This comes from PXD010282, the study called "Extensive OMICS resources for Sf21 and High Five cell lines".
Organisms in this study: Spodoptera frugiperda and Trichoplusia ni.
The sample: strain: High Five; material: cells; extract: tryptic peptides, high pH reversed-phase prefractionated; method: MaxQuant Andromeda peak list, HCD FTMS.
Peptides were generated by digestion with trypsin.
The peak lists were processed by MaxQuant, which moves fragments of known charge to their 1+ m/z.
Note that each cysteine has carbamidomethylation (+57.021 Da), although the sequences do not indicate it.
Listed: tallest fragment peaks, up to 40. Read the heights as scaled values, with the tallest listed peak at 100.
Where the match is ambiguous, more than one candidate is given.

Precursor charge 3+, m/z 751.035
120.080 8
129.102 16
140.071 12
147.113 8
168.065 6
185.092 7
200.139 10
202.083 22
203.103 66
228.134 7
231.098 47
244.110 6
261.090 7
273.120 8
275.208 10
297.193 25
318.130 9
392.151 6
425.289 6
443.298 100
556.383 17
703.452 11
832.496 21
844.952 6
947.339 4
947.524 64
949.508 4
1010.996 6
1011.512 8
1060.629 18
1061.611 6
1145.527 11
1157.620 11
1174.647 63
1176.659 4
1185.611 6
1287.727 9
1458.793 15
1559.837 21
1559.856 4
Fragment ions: y1 147.113, y2 275.208, y4 443.298, y5 556.383, y6 703.452, y7 832.496, y8 947.524, y10 1174.647, y11 1287.727, y13 1458.793, y14 1559.837, y15^2 844.952, y18^2 1010.996, b2 231.098, b3 318.130, y1-18 129.102, y4-18 425.289, y10-17 1157.620, b9-17 947.339, a2 203.103, internal AK 200.139, internal SN 202.083, internal NI 228.134, internal ME 261.090, internal TGN 273.120, internal PAK 297.193, imm F 120.080
Peptide: TESNMETGNINIDEFLPAKK
Certainty: 99%
Mods: none; Elemental formula: C96H155N25O35S; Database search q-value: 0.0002; Protein: RNA-binding protein pno1 (LOC113494309, A0A7E5VJL9); Taxon: Trichoplusia ni; Neutral mass: 2250.083 Da; Order not fixed by the main ion series: T1-E2, N4-M5, G8-N9, N11-I12, P17-A18